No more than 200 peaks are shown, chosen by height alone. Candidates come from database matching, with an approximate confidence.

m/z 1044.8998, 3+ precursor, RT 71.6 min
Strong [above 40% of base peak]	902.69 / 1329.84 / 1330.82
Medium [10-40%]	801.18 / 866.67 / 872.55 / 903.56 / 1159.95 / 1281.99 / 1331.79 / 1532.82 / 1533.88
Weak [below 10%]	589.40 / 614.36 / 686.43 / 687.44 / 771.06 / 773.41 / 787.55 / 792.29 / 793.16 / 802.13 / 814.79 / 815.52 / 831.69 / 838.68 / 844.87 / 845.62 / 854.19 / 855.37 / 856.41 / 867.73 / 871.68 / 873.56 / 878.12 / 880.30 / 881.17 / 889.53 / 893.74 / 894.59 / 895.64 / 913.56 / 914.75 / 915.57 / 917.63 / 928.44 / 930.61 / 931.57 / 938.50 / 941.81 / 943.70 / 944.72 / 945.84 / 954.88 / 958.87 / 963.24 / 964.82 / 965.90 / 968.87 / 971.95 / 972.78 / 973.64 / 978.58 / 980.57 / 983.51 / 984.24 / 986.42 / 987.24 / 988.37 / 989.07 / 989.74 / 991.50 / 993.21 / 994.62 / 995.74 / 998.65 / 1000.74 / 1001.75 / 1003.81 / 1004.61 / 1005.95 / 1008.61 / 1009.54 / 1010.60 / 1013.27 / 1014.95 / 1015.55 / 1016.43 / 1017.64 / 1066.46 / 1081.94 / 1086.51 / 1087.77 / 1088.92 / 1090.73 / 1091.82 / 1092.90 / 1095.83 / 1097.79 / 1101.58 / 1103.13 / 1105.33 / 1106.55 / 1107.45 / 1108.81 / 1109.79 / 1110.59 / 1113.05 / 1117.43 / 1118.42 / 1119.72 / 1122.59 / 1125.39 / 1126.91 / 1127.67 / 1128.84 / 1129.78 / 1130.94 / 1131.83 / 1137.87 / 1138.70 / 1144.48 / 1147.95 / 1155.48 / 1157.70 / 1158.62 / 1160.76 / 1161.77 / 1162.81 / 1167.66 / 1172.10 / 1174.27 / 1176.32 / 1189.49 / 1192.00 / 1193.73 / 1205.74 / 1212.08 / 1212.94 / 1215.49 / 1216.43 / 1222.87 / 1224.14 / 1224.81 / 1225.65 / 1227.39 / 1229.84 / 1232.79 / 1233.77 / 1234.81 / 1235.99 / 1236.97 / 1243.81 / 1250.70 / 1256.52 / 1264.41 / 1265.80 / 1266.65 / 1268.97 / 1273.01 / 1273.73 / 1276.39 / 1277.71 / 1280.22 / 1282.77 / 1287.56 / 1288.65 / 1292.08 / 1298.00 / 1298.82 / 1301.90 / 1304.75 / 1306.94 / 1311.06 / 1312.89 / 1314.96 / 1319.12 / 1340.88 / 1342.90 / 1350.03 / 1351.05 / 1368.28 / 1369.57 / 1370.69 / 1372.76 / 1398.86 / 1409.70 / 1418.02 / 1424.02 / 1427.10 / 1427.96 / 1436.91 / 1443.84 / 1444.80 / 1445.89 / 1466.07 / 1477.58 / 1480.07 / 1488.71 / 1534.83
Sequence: ISTLRDETGAIFIDRDPAAFAPILNFLR [near certain]
PTMs: none; Molecular formula: C143H226N38O41; Monoisotopic mass: 3131.6768 Da; Precursor mass error: +0.3 ppm; Backbone bonds with an ion: 10 of 27; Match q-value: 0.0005; Protein match: BTB/POZ domain-containing protein KCTD3 (KCTD3, Q9Y597)
Fragment annotation:
686.43  b6
687.44  b6 13C
801.18  y14^2
815.52  b7
872.55  y7
873.56  y7 13C
893.74  b16-H2O^2
902.69  b16^2
1090.73  y9
1091.82  y9 13C
1157.70  b11
1158.62  b11 13C
1159.95  y21^2
1232.79  y11
1281.99  y23^2
1304.75  b12
1329.84  y12
1330.82  y12 13C
1532.82  b14
1533.88  b14 13C

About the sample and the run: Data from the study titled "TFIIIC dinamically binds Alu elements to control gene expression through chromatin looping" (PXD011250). Species of origin: Homo sapiens. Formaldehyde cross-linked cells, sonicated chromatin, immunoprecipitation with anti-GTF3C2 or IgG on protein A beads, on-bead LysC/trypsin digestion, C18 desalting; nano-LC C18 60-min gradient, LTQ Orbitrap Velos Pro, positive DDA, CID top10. Peptides were produced with trypsin as the protease. The peptide ions were fragmented by CID; the mass spectrometer was LTQ Orbitrap Velos. MS2 resolution: low (0.5 m/z tolerance).